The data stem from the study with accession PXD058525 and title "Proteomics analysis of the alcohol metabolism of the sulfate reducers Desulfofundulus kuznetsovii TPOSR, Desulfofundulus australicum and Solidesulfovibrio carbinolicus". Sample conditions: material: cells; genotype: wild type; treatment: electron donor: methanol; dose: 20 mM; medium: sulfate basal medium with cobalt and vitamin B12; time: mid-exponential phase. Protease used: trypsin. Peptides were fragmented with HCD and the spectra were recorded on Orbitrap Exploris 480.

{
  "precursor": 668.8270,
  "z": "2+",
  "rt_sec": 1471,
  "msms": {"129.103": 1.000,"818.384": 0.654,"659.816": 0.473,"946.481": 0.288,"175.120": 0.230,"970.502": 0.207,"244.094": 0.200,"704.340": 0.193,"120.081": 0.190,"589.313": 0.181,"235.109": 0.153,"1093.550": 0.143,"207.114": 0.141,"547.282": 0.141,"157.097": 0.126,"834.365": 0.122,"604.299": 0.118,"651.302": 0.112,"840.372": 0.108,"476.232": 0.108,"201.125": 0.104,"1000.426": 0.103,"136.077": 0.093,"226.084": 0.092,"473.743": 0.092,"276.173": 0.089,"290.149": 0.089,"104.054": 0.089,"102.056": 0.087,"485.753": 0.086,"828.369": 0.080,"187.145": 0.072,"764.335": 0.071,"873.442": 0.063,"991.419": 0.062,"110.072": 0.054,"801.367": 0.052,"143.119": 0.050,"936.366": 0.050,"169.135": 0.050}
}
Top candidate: ENFKNDLWDR, probability 90%
Mods: none
Molecular formula: C59H85N17O19
Monoisotopic mass: 1335.6208 Da
Explained intensity: 52%
Backbone bonds with an ion: 9 of 9
Observed mass: 1335.639 Da
Fragment assignments: a1 = 102.056, immonium F = 120.081, y1 = 175.120, b2-H2O = 226.084, b2 = 244.094, int. FK = 276.173, y2 = 290.149, y7++ = 473.743, y3 = 476.232, y8++ = 547.282, y4 = 589.313, y9++ = 604.299, precursor-H2O++ = 659.816, y5 = 704.340, y6 = 818.384, y7 = 946.481, y8 = 1093.550